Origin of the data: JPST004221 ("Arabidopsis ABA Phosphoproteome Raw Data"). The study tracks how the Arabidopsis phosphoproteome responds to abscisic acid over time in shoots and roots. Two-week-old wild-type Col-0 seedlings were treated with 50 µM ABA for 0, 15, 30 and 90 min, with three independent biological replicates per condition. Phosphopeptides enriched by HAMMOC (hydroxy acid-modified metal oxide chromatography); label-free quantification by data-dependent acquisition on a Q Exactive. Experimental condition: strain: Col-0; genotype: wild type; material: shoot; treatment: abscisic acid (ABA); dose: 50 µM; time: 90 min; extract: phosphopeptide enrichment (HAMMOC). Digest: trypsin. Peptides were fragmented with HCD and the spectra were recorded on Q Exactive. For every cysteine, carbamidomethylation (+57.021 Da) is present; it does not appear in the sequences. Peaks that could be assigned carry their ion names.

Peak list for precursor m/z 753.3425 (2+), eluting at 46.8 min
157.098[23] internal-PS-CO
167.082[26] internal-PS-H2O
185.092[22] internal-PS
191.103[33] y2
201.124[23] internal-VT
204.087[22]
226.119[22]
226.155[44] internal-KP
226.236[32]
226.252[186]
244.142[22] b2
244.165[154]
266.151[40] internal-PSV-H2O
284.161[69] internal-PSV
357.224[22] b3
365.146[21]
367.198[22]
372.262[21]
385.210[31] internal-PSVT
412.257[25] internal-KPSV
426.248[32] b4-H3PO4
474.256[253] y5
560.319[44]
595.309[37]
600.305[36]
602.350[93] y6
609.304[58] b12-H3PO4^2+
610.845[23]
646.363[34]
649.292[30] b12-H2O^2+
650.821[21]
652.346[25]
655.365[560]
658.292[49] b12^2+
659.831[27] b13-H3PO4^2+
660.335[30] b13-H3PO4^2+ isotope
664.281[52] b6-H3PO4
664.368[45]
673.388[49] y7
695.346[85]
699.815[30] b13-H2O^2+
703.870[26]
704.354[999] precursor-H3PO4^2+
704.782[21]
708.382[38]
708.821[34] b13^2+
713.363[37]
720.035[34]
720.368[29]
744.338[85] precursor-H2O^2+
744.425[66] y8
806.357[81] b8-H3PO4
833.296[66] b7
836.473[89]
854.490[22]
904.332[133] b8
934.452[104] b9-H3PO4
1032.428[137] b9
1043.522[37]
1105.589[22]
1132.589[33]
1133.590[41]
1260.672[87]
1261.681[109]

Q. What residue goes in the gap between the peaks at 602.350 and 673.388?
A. Observed 71.038, residue mass 71.037, matched to alanine (A).

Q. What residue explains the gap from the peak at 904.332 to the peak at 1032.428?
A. Observed 128.096, residue mass 128.095, matched to lysine (K).

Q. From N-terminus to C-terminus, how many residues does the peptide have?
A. 14 residues in total.

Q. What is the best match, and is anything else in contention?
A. SRLS(ph)S(ph)AAAKPSVTA
How sure: confident, 98%

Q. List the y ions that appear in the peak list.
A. y2, y5, y6, y7 and y8.

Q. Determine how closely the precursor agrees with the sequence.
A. Calc. m/z 753.3417, error +1.1 ppm.

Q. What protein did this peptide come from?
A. Small ribosomal subunit protein eS6z (RPS6A, O48549), residues 237 to 250 (other genes whose proteins hold it: 1).

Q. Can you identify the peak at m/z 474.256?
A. m/z 474.256 is y5: the last 5 residues (PSVTA), charge 1+.